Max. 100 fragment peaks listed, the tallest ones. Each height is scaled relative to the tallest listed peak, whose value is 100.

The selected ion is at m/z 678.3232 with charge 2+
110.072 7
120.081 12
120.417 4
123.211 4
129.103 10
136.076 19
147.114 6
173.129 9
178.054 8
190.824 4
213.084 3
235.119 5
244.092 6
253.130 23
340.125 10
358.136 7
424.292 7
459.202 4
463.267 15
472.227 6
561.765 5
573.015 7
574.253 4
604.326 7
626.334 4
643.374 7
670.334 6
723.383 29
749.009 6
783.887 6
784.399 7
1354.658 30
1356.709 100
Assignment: ENNFQPYPLPH - high, 99%
Elemental formula: C63H86N16O18 | Calculated mass: 1354.6306 Da | Mass error: +0.9 ppm | Explained intensity: 36% | Backbone bonds with an ion: 6 of 10 | Observed mass: 1354.632 Da | Residues the ladder does not order: E1-N2, F4-Q5, P8-L9, P10-H11
Peaks accounted for: y2 (253.130), y4 (463.267), y5 (626.334), y6 (723.383), b2 (244.092), b3 (358.136), y2-18 (235.119), b3-18 (340.125), immonium H (110.072), immonium F (120.081), immonium Y (136.076)

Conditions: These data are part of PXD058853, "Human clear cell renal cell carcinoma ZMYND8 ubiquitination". Taxon: Homo sapiens. The study asks how the ubiquitin ligase adaptor SPOP modifies ZMYND8 in clear cell renal cell carcinoma and drives mTOR inhibitor resistance. For this dataset, tagged ZMYND8 was co-expressed with ubiquitin and SPOP in 293T cells and immunopurified (anti-HA or anti-Flag) to map ubiquitination sites. Sample details: strain: HEK293T; material: cell lysate immunoprecipitate; genotype: overexpression of tagged ZMYND8, ubiquitin and SPOP. Protease used: trypsin. The spectra were recorded on LTQ Orbitrap Elite. Multiply charged fragments may be listed at their singly charged m/z, since the data were charge-deconvoluted.